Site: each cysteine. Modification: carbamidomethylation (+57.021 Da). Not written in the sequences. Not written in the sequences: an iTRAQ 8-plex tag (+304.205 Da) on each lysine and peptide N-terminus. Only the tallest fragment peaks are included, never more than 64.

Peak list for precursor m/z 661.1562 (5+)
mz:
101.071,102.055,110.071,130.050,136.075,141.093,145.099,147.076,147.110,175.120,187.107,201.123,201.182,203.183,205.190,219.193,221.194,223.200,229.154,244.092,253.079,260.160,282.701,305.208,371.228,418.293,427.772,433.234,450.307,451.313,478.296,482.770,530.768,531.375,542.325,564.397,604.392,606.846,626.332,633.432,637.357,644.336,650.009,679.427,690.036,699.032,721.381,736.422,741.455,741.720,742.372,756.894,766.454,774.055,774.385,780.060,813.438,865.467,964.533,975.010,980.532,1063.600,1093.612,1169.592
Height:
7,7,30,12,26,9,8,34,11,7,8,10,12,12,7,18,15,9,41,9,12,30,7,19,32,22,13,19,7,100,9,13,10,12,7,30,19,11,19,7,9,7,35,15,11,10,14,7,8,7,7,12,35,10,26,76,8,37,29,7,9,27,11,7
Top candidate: SVLHLTQENDALHNAFQDVVSDIK
How sure: 0.99
Other contenders: none in contention
Modifications: only the fixed ones; Mass error: -3.6 ppm; Intensity explained: 48%; Residues the ladder does not order: S1-L3, N9-D10, H13-N14
Annotated peaks:
101.071	Imm-Q
102.055	Imm-E
110.071	Imm-H
187.107	internal VS
244.092	internal EN
282.701	y2++
371.228	b4++
427.772	b5++
451.313	y1
478.296	b6++
542.325	b7++
564.397	y2
604.392	b3
606.846	b8++
626.332	b14+++
650.009	b15+++
679.427	y3
699.032	b16+++
721.381	b10++
741.455	b4
741.720	b17+++
756.894	b11++
766.454	y4
780.060	b18+++
813.438	b12++
1169.592	b18++

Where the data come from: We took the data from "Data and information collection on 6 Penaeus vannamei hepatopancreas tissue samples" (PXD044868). The sample material stems from Penaeus vannamei. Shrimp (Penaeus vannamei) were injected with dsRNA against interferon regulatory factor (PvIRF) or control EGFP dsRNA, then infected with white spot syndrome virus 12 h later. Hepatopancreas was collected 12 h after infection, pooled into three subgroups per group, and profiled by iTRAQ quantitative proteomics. Sample conditions: material: hepatopancreas; treatment: white spot syndrome virus infection; time: 12 h post infection. Digestion protease: trypsin. The instrument used was Q Exactive HF.